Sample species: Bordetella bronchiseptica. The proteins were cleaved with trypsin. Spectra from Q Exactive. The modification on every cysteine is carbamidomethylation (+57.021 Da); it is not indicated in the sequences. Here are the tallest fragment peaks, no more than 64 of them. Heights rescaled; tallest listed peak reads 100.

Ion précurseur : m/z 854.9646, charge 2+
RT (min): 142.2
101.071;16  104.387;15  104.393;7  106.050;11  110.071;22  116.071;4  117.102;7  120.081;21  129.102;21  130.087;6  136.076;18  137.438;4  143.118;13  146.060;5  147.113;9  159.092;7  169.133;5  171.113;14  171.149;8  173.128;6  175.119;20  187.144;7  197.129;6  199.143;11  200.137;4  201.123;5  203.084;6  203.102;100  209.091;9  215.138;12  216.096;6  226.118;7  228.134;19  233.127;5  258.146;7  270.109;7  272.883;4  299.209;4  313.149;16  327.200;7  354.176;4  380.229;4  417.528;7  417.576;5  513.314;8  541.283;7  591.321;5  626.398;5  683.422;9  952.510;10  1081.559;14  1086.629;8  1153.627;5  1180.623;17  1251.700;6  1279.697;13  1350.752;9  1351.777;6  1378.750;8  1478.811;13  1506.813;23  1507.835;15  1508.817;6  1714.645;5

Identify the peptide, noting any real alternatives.
VASGVLRPGDEVVVQPS
Confidence: very high, 99%

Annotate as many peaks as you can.
y1 +S: 106.050
y2 +P: 203.102
b2 +VA: 171.113
b3 +S: 258.146
b7: 683.422
b10 +PGD: 952.510
b11 +E: 1081.559
b11^2: 541.283
b12 +V: 1180.623
b13 +V: 1279.697
b14 +V: 1378.750
b15 +Q: 1506.813
y3-18: 313.149
a2: 143.118
a13: 1251.700
internal-ASG: 216.096
internal-PGD: 270.109
internal-VVQ: 327.200
immonium Q: 101.071

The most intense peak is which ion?
The ion y2 gives the peak at m/z 203.102; it corresponds to the last 2 residues (PS), charge 1+.

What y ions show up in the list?
y1 and y2.